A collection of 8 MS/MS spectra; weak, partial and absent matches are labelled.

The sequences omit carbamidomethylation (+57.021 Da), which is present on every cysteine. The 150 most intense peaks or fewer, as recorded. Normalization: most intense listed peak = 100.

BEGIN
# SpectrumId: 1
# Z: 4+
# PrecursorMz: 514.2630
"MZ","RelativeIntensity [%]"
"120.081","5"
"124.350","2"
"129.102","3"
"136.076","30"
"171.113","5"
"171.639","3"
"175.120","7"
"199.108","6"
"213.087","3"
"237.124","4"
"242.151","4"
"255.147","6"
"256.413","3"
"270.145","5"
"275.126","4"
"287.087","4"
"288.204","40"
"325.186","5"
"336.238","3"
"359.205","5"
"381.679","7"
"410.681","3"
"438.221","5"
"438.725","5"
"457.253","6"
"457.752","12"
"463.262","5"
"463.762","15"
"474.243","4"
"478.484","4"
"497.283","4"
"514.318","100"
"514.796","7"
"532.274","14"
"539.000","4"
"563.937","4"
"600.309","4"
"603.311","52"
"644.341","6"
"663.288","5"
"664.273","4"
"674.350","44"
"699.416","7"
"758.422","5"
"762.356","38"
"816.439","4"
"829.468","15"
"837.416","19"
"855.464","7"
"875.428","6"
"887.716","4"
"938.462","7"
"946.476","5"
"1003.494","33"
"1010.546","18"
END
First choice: HHTETGVLAGITYAAEDIR 0.99
Backbone bonds with an ion: 13 of 18
Neutral mass: 2053.023 Da
Annotation:
- 136.076: imm Y
- 171.113: internal-GI
- 175.120: y1
- 242.151: internal-LAG
- 275.126: b2
- 288.204: y2
- 381.679: b7^2+
- 438.221: b8^2+
- 438.725: b8^2+ M+1
- 532.274: y4
- 600.309: b12-18^2+
- 603.311: y5
- 663.288: b6
- 674.350: y6
- 762.356: b7
- 837.416: y7
- 938.462: y8
- 946.476: b9
- 1003.494: b10

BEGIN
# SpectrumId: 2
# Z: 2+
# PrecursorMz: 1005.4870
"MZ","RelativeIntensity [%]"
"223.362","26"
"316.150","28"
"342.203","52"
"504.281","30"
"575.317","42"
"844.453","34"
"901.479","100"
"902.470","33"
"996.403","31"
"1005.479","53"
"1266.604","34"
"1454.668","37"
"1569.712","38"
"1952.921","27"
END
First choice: LDIVDTSSDYGPTAATQQK 0.90
Backbone bonds with an ion: 8 of 18
Source protein: Hepatocyte growth factor-regulated tyrosine kinase substrate (LOC113491902, A0A7E5V9G4)
Neutral mass: 2008.959 Da
Annotation:
- 316.150: internal-VDT
- 342.203: b3
- 504.281: y4
- 575.317: y5
- 844.453: y8
- 901.479: y9
- 1266.604: y12
- 1454.668: y14
- 1569.712: y15

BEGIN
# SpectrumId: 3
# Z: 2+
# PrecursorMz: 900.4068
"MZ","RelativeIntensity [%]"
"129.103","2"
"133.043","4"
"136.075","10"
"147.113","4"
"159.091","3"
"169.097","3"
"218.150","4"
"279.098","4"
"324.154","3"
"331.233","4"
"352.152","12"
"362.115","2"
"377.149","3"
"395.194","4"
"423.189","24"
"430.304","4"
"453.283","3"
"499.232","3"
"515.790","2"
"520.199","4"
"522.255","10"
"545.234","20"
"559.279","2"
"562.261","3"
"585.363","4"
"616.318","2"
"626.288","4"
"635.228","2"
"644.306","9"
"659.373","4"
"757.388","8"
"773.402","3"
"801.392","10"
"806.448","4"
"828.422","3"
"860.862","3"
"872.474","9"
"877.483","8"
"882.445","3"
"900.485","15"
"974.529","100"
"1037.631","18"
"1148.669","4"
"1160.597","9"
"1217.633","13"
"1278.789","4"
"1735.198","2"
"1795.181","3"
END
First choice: YDSGCGWPAFNDVLAK 0.99
Backbone bonds with an ion: 11 of 15
Source protein: Peptide-methionine (R)-S-oxide reductase (LOC113492737, A0A7E5VD17)
Neutral mass: 1798.799 Da
Annotation:
- 129.103: y1-18
- 133.043: imm C(cam)
- 136.075: imm Y
- 147.113: y1
- 159.091: imm W
- 169.097: internal-PA
- 218.150: y2
- 279.098: b2
- 331.233: y3
- 362.115: internal-SGCG
- 377.149: internal-FND
- 430.304: y4
- 545.234: internal-PAFND
- 644.306: internal-PAFNDV
- 659.373: y6
- 806.448: y7
- 877.483: y8
- 974.529: y9
- 1160.597: y10
- 1217.633: y11

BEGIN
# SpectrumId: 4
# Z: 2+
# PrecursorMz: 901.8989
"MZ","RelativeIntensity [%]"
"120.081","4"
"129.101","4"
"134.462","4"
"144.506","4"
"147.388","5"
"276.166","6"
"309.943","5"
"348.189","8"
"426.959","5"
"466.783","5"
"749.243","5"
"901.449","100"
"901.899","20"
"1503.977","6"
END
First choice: KFMEYSSSSSYASSNK 0.60; alternatively other 0.40
Neutral mass: 1801.783 Da
Annotation:
- 120.081: imm F
- 129.101: y1-18
- 276.166: b2
- 348.189: y3
- 901.899: parent^2+

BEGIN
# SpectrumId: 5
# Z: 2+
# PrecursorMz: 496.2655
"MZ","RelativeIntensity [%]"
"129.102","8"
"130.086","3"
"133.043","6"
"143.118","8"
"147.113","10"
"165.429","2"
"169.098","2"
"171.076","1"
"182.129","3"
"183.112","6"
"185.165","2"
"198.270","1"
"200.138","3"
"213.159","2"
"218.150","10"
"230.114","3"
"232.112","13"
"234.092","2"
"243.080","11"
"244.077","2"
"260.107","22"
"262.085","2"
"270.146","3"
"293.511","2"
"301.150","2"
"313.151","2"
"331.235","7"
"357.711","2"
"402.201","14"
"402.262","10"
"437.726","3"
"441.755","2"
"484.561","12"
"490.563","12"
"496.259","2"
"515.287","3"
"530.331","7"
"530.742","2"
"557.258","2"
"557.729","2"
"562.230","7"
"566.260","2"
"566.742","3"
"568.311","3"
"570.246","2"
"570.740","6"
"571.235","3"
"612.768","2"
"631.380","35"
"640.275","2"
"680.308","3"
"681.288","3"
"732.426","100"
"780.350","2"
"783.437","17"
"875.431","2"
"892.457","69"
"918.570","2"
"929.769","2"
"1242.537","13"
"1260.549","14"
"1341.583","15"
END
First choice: VCTTQALAK 0.99
Backbone bonds with an ion: 7 of 8
Source protein: Epimerase family protein SDR39U1 isoform X1 (LOC113496065, A0A7E5VRH2)
Neutral mass: 990.516 Da
Annotation:
- 129.102: y1-18
- 130.086: y1-17
- 133.043: imm C(cam)
- 147.113: y1
- 200.138: y2-18
- 218.150: y2
- 230.114: internal-TQ
- 232.112: a2
- 234.092: internal-CT-28
- 244.077: internal-CT-18
- 260.107: b2
- 262.085: internal-CT
- 301.150: internal-TQA
- 331.235: y3
- 357.711: y7-18^2+
- 402.201: internal-TTQA
- 437.726: y8-18^2+
- 530.331: y5
- 631.380: y6
- 732.426: y7
- 875.431: y8-17
- 892.457: y8

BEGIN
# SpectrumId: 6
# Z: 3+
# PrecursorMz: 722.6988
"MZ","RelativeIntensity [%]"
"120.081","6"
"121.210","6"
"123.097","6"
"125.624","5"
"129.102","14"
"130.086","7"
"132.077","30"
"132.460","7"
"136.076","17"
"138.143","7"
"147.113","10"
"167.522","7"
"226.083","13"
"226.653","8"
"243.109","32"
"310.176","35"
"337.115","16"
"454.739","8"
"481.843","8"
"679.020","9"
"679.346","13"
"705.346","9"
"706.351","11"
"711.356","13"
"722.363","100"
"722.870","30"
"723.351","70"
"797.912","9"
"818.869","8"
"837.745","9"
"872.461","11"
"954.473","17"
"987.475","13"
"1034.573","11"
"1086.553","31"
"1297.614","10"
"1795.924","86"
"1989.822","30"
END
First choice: NQQTTIEHKVDTFQSVYK 0.90
Backbone bonds with an ion: 7 of 17
Source protein: Small ribosomal subunit protein eS7 (RpS7, Q962S0)
Neutral mass: 2165.075 Da
Annotation:
- 120.081: imm F
- 129.102: y1-18
- 130.086: y1-17
- 136.076: imm Y
- 147.113: y1
- 226.083: b2-17
- 243.109: b2
- 310.176: y2
- 872.461: y7
- 987.475: y8
- 1086.553: y9
- 1795.924: y15

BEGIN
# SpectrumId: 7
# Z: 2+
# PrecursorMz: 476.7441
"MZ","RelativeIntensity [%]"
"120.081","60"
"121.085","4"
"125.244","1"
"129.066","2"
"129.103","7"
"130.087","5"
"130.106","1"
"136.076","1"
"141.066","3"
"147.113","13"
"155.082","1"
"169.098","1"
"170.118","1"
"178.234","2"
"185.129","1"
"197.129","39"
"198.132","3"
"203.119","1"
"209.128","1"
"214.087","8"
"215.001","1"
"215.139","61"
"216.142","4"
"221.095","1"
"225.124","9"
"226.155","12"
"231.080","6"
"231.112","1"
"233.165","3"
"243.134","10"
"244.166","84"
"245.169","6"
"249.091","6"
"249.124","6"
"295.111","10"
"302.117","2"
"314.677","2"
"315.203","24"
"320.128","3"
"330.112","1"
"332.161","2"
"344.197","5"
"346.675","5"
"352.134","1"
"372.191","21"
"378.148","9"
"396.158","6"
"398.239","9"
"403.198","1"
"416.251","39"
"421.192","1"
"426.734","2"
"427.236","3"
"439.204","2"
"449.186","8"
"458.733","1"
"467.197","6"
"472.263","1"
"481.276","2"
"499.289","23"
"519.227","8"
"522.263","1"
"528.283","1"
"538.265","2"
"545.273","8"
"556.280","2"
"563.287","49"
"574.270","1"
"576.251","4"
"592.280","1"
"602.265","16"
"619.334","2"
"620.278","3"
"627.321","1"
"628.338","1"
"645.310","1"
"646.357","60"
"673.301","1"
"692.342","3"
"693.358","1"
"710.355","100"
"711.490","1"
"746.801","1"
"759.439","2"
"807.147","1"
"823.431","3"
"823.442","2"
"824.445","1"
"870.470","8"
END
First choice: ELFM[Oxidation]TAPK 0.99
Backbone bonds with an ion: 7 of 7
Neutral mass: 951.474 Da
Annotation:
- 120.081: imm F
- 121.085: imm F M+1
- 129.103: y1-18
- 130.087: y1-17
- 130.106: y1-18 M+1
- 147.113: y1
- 169.098: internal-AP
- 215.139: a2
- 216.142: a2 M+1
- 221.095: internal-M[Oxidation]T-28
- 225.124: b2-18
- 226.155: y2-18
- 231.080: internal-M[Oxidation]T-18
- 243.134: b2
- 244.166: y2
- 245.169: y2 M+1
- 249.091: internal-M[Oxidation]T
- 295.111: internal-FM[Oxidation]
- 302.117: internal-M[Oxidation]TA-18
- 315.203: y3
- 320.128: internal-M[Oxidation]TA
- 346.675: y6-18^2+
- 372.191: b3-18
- 378.148: internal-FM[Oxidation]T-18
- 396.158: internal-FM[Oxidation]T
- 398.239: y4-18
- 416.251: y4
- 467.197: internal-FM[Oxidation]TA
- 499.289: y5-64
- 519.227: b4-18
- 545.273: y5-18
- 563.287: y5
- 620.278: b5-18
- 646.357: y6-64
- 692.342: y6-18
- 710.355: y6
- 759.439: y7-64
- 823.442: y7
- 824.445: y7 M+1

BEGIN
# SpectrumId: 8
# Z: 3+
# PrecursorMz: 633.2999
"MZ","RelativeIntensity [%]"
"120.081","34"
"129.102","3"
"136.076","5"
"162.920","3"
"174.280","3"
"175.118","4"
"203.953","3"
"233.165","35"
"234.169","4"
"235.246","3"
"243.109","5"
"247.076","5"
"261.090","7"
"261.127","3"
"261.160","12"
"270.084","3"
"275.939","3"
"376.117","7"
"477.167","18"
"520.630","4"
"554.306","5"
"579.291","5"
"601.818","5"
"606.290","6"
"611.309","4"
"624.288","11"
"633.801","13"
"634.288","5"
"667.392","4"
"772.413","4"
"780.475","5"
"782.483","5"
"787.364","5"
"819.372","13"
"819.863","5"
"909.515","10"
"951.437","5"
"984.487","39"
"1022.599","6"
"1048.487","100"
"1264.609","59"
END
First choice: LFTDMELPDAWEM[Oxidation]RK 0.90
Backbone bonds with an ion: 4 of 14
Neutral mass: 1896.878 Da
Annotation:
- 120.081: imm F
- 129.102: y1-18
- 233.165: a2
- 234.169: a2 M+1
- 247.076: internal-DM
- 261.090: internal-ME
- 261.160: b2
- 376.117: internal-DME
- 477.167: internal-TDME
- 579.291: y4
- 772.413: y6-64
- 819.372: y13^2+
- 951.437: y7
- 984.487: y8-64
- 1048.487: y8

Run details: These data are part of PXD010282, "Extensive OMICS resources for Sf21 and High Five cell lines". The study covers Spodoptera frugiperda and Trichoplusia ni. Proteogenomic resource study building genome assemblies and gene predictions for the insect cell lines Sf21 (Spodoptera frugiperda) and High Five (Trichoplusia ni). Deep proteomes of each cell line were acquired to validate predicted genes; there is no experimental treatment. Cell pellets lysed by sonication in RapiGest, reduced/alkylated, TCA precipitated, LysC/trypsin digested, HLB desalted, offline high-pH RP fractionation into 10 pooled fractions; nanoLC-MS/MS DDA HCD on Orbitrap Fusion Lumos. Digestion was done with trypsin. Peaks come from MaxQuant's processed lists, in which most multiply charged fragments are given as 1+.